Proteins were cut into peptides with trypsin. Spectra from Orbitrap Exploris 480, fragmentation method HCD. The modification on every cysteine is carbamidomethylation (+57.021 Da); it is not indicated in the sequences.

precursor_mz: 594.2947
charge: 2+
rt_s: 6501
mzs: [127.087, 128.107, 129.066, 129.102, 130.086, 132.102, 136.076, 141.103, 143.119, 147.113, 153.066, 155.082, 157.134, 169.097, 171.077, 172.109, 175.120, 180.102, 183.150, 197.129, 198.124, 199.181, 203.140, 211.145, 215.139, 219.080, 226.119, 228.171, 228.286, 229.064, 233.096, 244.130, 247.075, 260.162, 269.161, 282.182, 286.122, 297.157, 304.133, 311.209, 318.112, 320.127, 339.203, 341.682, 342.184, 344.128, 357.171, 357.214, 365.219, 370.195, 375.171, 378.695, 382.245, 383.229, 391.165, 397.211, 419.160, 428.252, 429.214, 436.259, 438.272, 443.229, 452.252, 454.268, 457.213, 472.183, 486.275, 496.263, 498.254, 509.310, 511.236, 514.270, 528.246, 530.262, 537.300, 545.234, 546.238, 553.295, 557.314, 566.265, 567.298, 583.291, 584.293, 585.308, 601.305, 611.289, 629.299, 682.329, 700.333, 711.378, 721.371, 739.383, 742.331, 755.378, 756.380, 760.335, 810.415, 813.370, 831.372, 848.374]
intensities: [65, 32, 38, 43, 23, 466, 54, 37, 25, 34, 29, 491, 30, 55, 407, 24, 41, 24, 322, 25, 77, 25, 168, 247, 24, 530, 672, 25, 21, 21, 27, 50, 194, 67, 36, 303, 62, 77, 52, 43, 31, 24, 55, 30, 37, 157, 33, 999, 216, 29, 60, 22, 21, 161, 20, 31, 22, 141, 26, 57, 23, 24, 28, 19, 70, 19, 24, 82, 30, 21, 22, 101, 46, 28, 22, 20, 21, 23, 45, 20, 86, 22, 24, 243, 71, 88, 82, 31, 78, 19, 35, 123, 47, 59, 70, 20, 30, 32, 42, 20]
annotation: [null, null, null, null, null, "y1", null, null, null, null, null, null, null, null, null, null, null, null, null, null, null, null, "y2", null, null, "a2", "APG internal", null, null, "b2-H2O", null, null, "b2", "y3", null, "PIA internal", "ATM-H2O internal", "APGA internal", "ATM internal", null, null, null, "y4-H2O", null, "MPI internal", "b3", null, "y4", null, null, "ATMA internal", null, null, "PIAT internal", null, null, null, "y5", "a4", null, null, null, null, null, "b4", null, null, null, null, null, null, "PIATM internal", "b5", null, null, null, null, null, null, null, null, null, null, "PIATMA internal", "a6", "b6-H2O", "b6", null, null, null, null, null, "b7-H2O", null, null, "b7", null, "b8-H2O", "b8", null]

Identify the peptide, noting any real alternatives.
DMPIATMAPGAL - very high, 99%